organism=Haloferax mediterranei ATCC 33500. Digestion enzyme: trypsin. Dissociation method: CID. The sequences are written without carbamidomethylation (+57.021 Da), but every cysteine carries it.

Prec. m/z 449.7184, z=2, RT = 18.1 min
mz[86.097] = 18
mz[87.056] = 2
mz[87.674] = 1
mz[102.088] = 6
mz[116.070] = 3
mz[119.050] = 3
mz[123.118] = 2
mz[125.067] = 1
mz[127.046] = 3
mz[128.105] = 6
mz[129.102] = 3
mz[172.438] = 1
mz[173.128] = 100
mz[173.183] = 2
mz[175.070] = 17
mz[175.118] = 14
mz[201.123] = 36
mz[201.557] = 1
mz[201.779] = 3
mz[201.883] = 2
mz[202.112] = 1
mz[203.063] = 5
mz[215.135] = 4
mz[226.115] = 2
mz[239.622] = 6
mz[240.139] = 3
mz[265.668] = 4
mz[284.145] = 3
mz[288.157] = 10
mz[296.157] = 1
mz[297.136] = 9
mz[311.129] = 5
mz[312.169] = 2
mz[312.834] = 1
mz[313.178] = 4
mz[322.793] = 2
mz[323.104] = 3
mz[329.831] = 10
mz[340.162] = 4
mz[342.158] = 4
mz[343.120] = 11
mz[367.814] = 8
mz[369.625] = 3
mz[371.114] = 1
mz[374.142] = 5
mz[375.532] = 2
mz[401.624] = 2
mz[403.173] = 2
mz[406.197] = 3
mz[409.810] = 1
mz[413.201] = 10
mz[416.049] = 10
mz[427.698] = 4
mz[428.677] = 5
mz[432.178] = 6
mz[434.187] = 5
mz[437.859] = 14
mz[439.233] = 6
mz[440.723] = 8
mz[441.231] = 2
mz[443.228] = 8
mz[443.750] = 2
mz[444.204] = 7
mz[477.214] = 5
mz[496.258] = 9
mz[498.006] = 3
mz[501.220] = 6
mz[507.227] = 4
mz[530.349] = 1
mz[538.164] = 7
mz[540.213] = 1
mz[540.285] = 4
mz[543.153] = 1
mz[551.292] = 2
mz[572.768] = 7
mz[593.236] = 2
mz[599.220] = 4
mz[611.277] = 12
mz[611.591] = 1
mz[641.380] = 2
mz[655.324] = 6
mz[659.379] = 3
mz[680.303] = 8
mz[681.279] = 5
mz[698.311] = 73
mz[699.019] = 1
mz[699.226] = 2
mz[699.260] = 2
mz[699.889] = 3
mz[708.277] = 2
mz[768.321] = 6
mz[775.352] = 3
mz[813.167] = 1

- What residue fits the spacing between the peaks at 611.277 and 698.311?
  The distance between the peaks is 87.034, which fits the residue mass of serine (S), 87.032.

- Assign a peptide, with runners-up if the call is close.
  SLSDGTYR (near certain)

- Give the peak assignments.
  86.097  imm L/I
173.128  a2
175.118  y1
201.123  b2
239.622  y4-H2O++
288.157  b3
297.136  y5-H2O++
406.197  y7++
439.233  y3
496.258  y4
611.277  y5
680.303  y6-H2O
681.279  y6-NH3
698.311  y6

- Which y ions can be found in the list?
  y1, y3, y4, y5, y6 and y7.

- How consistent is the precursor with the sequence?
  The m/z calculates to 449.7169, so the error is +3.4 ppm.

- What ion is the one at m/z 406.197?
  At m/z 406.197 the ion is y7++, which denotes the last 7 residues (LSDGTYR), charge 2+.